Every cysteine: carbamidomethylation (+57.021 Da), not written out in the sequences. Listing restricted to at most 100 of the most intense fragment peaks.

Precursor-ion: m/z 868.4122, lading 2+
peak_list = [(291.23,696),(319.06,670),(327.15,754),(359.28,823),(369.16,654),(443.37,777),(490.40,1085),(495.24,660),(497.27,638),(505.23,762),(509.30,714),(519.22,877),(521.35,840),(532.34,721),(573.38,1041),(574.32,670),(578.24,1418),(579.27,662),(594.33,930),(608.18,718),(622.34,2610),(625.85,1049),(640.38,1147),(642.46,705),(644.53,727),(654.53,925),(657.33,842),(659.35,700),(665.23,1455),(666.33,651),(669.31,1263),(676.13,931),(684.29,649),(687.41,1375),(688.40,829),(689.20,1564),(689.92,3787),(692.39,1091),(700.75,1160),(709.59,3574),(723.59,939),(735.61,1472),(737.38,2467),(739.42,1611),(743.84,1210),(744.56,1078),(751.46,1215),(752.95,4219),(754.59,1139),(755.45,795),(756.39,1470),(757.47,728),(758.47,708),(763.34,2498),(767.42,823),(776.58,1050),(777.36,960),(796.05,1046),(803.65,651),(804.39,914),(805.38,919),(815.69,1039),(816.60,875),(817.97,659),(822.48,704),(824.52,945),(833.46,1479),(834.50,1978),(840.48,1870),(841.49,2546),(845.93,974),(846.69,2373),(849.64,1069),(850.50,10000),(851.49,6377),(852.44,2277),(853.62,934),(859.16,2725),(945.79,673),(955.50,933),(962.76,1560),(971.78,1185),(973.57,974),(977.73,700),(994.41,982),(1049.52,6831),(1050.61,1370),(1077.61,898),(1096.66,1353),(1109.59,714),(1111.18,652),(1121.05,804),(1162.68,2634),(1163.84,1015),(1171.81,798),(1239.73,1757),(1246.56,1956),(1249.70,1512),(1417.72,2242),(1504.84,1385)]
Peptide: ACSPASLSQASADLETK
Conf.: 0.99
Modifications: only the fixed ones | Formula: C70H118N20O29S | Theoretical neutral mass: 1734.8094 Da | Share of listed intensity explained: 29% | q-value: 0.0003 | Residues whose order the peaks leave open: A1-C2, P4-A5, S8-Q9, S11-D13, L14-K17
Fragment assignments:
291.23 a3
319.06 b3
359.28 y3-18
490.40 y4
669.31 b7-18
687.41 b7
709.59 y14^2+
752.95 y15^2+
756.39 b8-18
757.47 b8-18 M+1
763.34 y7
834.50 y8
955.50 b10-18
973.57 b10
1049.52 y10
1050.61 y10 M+1
1162.68 y11
1163.84 y11 M+1
1246.56 b13
1249.70 y12
1417.72 y14
1504.84 y15

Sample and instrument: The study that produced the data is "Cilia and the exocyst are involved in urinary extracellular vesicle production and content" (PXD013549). Sample organism: Canis lupus familiaris. Conditions of this sample: strain: MDCK; material: extracellular vesicles from conditioned medium; medium: MEM with 5% exosome-depleted FBS; extract: ultracentrifugation pellet, tryptic digest. Digested with trypsin. MS instrument: LTQ Orbitrap Elite. Fragments were measured at unit resolution, so match them within 0.5 m/z.